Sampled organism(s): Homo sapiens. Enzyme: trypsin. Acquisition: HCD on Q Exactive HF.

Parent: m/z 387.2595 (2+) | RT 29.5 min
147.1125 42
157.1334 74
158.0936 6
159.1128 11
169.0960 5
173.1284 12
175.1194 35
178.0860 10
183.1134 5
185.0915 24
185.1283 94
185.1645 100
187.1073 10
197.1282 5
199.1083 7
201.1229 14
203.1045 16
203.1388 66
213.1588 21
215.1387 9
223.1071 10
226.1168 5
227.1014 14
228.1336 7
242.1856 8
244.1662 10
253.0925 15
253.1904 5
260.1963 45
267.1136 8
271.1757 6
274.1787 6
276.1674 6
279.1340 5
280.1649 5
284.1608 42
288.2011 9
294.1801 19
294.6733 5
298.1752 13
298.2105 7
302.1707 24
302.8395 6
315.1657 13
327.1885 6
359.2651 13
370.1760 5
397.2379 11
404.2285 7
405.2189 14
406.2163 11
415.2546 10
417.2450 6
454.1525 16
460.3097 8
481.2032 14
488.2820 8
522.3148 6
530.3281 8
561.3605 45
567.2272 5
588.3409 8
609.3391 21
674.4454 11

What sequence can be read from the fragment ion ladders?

The neutral mass is 772.504 Da for the 2+ precursor at m/z 387.2595.

The y series goes from the C-terminus, and its starting value is water plus a proton (19.018):
y1 147.1125: +128.0947 = K
y2 260.1963: +113.0838 = L/I
y3 359.2651: +99.0688 = V
y4 460.3097: +101.0446 = T
y5 561.3605: +101.0508 = T
y6 674.4454: +113.0849 = L/I
Difference between MH+ and the last y ion: 99.07 = V

The b-ion series, read from the N-terminus, with a start of 1.007 (one proton):
b2 213.1588: +212.1515 = a mass that would fit L/I + V
b4 415.2546: +202.0958 = a mass that would fit A + M, or C + V, or T + T
Interval from the last b ion to the full peptide (MH+ less H2O): 340.25 = an unassigned stretch

The spectrum matches VITTVLK, whose calculated mass is 772.506 Da. The ladders do not distinguish L from I.

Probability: 99%
Matched peaks: {"y1": 147.1125, "a2": 185.1645, "b2": 213.1588, "y2-18": 242.1856, "y2": 260.1963, "internal TTV-18": 284.1608, "internal TTV": 302.1707, "y3": 359.2651, "b4": 415.2546, "y4": 460.3097, "y5": 561.3605, "y6": 674.4454}